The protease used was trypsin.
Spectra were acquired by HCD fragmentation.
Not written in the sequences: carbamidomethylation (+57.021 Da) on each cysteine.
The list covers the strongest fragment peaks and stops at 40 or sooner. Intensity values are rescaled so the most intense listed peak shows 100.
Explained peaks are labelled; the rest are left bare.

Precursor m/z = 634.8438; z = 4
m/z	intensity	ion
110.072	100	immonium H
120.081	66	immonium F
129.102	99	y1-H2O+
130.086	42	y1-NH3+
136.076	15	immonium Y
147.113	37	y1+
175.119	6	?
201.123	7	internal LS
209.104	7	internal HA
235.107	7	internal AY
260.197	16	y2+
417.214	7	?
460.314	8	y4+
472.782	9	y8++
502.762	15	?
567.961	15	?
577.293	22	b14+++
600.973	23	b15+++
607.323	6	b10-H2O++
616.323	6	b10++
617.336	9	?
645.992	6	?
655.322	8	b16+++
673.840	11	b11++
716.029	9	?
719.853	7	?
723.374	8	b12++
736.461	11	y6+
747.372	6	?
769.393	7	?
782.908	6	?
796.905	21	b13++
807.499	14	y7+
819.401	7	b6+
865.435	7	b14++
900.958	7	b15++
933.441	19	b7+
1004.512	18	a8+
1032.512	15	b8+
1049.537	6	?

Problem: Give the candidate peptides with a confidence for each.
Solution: FKEREENVKADVFHAYLSLLK [99%]

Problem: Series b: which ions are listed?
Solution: b6, b7, b8, b10, b11, b12, b13, b14, b15 and b16.

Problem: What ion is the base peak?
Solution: That's immonium H at m/z 110.072, in other words the immonium ion of histidine.